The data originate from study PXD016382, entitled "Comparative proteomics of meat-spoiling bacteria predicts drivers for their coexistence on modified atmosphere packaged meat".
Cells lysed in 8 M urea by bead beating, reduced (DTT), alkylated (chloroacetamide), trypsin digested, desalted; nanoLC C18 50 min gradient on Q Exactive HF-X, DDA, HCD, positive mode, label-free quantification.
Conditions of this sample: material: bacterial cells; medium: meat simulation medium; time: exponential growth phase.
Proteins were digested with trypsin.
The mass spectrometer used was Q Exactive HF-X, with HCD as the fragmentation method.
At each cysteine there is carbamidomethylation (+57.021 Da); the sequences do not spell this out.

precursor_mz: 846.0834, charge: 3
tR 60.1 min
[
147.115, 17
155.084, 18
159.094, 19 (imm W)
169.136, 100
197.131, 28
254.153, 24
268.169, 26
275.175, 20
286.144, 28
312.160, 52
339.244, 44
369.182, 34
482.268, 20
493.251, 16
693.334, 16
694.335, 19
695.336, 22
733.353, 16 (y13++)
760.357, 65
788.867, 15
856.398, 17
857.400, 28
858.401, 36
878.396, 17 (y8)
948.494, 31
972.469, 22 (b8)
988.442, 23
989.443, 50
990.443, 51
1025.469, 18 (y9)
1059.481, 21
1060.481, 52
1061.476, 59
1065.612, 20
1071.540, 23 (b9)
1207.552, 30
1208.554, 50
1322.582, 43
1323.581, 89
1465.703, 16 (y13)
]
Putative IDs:
1. VHDYLSAWVPTIEFSTDDDVAR (60%)